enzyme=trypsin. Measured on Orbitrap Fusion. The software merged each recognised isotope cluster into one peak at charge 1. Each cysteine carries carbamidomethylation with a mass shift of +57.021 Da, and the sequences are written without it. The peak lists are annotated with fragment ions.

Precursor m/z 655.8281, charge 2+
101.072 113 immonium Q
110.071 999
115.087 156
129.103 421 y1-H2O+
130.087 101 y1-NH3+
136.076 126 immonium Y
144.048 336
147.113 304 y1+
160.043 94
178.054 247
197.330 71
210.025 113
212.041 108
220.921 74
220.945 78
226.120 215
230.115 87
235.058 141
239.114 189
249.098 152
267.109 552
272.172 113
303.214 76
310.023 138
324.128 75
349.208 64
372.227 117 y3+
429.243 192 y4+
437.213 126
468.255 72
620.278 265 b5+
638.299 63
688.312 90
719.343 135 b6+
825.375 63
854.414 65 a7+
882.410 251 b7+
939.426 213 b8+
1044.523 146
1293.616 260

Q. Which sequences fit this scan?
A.
* RYANDVYGPQK | 99%

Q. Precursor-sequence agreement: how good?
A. The calculated m/z equals 655.8280; accordingly, the error equals +0.1 ppm.

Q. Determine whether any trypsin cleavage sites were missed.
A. Yes, 1: after R1.

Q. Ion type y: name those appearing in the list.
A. y1, y3 and y4.